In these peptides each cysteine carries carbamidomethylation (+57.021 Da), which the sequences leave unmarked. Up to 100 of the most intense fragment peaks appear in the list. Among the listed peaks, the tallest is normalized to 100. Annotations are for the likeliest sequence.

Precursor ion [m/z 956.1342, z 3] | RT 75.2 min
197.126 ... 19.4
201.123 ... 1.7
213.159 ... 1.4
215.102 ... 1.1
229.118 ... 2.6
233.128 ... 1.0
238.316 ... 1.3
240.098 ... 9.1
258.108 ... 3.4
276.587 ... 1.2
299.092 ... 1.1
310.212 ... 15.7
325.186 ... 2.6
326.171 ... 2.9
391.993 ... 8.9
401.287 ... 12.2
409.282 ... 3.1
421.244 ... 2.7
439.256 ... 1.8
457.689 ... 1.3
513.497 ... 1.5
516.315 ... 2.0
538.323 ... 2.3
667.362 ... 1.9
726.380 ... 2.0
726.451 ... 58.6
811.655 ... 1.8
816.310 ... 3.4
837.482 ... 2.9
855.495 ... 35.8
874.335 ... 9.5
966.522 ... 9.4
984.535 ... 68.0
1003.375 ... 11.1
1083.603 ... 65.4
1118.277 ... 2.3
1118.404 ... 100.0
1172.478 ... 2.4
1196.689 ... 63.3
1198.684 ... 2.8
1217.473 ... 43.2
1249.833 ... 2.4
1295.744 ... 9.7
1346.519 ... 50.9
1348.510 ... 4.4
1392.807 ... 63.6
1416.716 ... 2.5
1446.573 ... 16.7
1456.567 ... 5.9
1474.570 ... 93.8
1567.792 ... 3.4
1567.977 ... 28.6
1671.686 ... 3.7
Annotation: 401.287: y3 | 516.315: y4 | 726.451: y6 | 855.495: y7 | 984.535: y8 | 1083.603: y9 | 1196.689: y10 | 1295.744: y11 | 1392.807: y12 | 874.335: b7 | 1003.375: b8 | 1118.404: b9 | 1217.473: b10 | 1346.519: b11 | 1474.570: b12 | 837.482: y7-H2O | 966.522: y8-H2O | 1456.567: b12-H2O | 1446.573: a12 | 197.126: internal PV | 201.123: internal VE-CO | 213.159: internal VL | 215.102: internal DV | 229.118: internal VE | 240.098: internal EQ-H2O | 258.108: internal EQ | 310.212: internal PVL | 325.186: internal QPV | 326.171: internal PLD | 409.282: internal PVLV | 439.256: internal PLDL | 538.323: internal PVLVE | 667.362: internal PVLVEE
Call: [+42.0106]-MEGNREDEDVEQPVLVEEPLDLIR
Certainty: 0.99
Mods: acetylation on the N-terminus
Formula: C121H196N32O46S
Theoretical neutral mass: 2865.3702 Da
Cleavages seen: 14 of 23
Source protein: U6 snRNA-associated Sm-like protein LSm3 (LSM3, G4V9Z3)
Protein positions: 1-24
Protein's organism: Schistosoma mansoni
Order not shown by the fragments: M1-D7, P19-L20, L22-R24

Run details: This sample is of Schistosoma mansoni origin. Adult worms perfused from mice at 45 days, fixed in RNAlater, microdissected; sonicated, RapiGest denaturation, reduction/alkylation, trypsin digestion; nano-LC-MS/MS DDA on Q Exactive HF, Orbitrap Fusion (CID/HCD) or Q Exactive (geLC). Sample details: material: esophageal fragment; time: adult, 45 days after mouse infection. The enzyme used for digestion was trypsin.